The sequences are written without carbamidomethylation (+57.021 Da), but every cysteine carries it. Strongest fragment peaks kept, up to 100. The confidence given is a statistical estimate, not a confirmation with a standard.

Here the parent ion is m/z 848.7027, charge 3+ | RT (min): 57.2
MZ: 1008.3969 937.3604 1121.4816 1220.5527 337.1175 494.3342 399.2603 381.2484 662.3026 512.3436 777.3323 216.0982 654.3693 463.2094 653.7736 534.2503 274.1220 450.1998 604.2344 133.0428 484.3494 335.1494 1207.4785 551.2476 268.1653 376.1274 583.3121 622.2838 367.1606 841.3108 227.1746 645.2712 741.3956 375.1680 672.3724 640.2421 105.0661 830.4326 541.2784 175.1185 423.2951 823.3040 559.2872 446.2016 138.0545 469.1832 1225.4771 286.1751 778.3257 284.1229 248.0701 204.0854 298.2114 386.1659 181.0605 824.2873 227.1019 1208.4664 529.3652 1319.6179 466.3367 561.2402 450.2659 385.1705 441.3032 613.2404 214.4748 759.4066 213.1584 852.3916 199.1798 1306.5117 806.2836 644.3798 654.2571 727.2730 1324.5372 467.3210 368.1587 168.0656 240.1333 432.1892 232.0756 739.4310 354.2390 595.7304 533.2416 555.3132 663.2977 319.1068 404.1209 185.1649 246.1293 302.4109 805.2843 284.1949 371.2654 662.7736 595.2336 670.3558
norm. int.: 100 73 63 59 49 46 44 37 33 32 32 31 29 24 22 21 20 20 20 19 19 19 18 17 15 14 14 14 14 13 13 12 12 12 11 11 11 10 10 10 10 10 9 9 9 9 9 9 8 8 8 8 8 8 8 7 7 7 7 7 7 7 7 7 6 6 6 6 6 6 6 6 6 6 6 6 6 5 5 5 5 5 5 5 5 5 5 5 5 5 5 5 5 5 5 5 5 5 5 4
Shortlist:
1. SQCTYSNPEGTVVLACDQAQCR (prob. 0.99)
Precursor mass error: +0.9 ppm | Explained intensity: 48% | Organism: Homo sapiens | Neutral mass: 2543.086 Da | Residues the ladder does not order: S1-Q2, T4-Y5, P8-T11
Fragment annotation: 133.0428 is immonium C(cam), 175.1185 is y1, 185.1649 is VL-CO internal, 213.1584 is VL internal, 216.0982 is b2, 227.1019 is PE internal, 232.0756 is AC internal, 284.1229 is PEG internal, 284.1949 is VLA internal, 335.1494 is y2, 376.1274 is b3, 385.1705 is PEGT internal, 404.1209 is CDQ internal, 463.2094 is y3, 469.1832 is y7²⁺, 534.2503 is y4, 561.2402 is y9²⁺, 583.3121 is PEGTVV internal, 640.2421 is b5, 645.2712 is y5-NH3, 662.3026 is y5, 727.2730 is b6, 777.3323 is y6, 823.3040 is b7-H2O, 824.2873 is b7-NH3, 841.3108 is b7, 852.3916 is y15²⁺, 937.3604 is y7, 1008.3969 is y8, 1121.4816 is y9, 1207.4785 is b11-H2O, 1208.4664 is b11-NH3, 1220.5527 is y10, 1225.4771 is b11, 1319.6179 is y11, 1324.5372 is b12

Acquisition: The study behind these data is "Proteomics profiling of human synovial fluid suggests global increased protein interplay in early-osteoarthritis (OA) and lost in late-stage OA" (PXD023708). Organism(s): Homo sapiens. Experimental condition: material: synovial fluid; clinical group: knee osteoarthritis. Proteolysis: trypsin. The fragmentation method was HCD, and the measurements were made on Q Exactive HF-X.